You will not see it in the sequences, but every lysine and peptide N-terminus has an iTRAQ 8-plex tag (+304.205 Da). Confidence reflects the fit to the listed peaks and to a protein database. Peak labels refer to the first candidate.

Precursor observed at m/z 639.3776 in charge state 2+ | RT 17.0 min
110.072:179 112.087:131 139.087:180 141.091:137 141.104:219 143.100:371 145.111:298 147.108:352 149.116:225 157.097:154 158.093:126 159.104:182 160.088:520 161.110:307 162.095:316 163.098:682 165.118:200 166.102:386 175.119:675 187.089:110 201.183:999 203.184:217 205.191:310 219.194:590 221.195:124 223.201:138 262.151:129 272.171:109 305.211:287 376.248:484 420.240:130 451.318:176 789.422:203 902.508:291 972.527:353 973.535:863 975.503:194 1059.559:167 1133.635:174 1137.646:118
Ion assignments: y1 (175.12), y8 (789.42), y9 (902.51), b1 (376.25), y1-NH3 (158.09), imm. R-NH3 (112.09), cleaved tag (305.21)
Peptide candidates:
1. ALSQGLATGR 0.85
PTMs: only the fixed ones
Chemical formula: C47[13C]7H96N17[15N]O17
Theoretical neutral mass: 1276.7406 Da
Intensity explained: 19%
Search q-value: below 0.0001
Protein match: Glypican 2 (A0A3Q1EUB1)
Taxon: Acanthochromis polyacanthus
Observed mass: 1276.741 Da

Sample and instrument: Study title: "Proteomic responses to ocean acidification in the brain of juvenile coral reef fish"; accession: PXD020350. Source organism: Acanthochromis polyacanthus. Sample details: material: whole brain; time: juvenile, 5 weeks old; extract: protein, tryptic peptides, SCX fractionated; mixed channels: control and elevated CO2 (short-term, long-term, inter-generational) for sensitive and tolerant parental phenotypes. Protein cleavage by trypsin. Instrument used: Q Exactive HF.